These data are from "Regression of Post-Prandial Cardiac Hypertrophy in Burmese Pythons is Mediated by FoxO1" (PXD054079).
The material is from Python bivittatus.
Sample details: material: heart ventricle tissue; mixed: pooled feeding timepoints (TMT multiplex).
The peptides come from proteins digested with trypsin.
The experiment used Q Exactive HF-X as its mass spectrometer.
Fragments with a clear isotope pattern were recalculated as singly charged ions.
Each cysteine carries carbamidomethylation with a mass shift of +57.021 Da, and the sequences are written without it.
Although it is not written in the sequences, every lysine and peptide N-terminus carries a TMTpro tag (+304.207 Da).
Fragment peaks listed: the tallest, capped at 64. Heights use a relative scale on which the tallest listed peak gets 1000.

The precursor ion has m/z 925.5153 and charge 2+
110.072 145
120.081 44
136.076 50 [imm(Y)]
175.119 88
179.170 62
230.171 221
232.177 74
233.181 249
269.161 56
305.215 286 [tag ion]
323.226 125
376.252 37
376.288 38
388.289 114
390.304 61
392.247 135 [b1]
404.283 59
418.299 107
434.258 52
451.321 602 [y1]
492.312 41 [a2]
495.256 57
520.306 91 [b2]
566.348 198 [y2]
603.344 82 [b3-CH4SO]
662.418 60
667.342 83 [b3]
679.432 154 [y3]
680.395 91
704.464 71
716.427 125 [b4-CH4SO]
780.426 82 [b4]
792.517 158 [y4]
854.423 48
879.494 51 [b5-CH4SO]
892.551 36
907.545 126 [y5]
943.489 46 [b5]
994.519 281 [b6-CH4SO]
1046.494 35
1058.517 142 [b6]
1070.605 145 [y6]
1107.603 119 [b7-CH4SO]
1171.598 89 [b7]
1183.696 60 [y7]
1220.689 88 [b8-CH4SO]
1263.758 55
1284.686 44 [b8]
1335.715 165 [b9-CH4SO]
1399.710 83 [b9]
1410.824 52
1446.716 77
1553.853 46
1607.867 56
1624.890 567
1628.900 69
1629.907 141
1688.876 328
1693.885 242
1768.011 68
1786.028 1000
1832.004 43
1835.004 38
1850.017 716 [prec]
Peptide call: SQM[Oxidation]IYDIIDK [very high, 99%]
Modifications: oxidation on M3; Chemical formula: C70[13C]14H138N14[15N]4O25S; Monoisotopic mass: 1849.0152 Da; Bond coverage: 9 of 9; Neutral mass: 1849.016 Da